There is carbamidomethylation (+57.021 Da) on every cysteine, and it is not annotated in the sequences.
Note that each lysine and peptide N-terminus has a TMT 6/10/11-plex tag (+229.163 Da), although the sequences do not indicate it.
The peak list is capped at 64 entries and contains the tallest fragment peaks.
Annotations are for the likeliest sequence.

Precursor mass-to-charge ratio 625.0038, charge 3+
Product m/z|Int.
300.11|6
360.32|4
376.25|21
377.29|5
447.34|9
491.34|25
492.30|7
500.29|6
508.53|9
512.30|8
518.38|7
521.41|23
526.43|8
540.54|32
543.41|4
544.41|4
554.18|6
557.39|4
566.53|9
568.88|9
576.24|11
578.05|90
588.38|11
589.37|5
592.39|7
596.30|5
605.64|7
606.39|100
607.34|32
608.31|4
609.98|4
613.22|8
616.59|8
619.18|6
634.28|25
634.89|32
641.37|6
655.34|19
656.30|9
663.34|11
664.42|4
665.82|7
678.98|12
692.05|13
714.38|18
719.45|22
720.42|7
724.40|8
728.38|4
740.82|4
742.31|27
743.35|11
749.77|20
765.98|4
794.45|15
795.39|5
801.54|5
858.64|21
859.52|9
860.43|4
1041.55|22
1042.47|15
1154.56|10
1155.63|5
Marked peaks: 360.32 y4^2; 376.25 y1; 377.29 y1 isotope; 491.34 y2; 492.30 y2 isotope; 512.30 b7-H2O^2; 521.41 b7^2; 557.39 y8-H2O^2; 566.53 y8^2; 568.88 b8-H2O^2; 578.05 b8^2; 588.38 y3-H2O; 606.39 y3; 607.34 y3 isotope; 609.98 y9^2; 634.28 b9^2; 655.34 b3; 656.30 b3 isotope; 692.05 b10^2; 714.38 a4; 719.45 y4; 720.42 y4 isotope; 724.40 b4-H2O; 742.31 b4; 743.35 b4 isotope; 749.77 b11^2; 1041.55 b7; 1042.47 b7 isotope; 1154.56 b8; 1155.63 b8 isotope
Proposed sequence: YYVSPSDLLDDK (confidence 0.99)
Modified residues: only the fixed ones | Chemical formula: C80[13C]8H135N15[15N]2O27 | Theoretical neutral mass: 1871.9922 Da | Bond coverage: 7 of 11 | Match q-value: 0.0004 | Source protein: Mediator of RNA polymerase II transcription subunit 1 (MED1, Q15648) | Protein positions: 224-235 | Taxon: Homo sapiens | Stretches of unproven order: Y1-V3, P5-D7

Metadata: organism=Homo sapiens. The protein sample was treated with trypsin for digestion. The fragmentation method was CID, and the measurements were made on Orbitrap Fusion Lumos. Expect fragment mass errors of up to 0.5 m/z.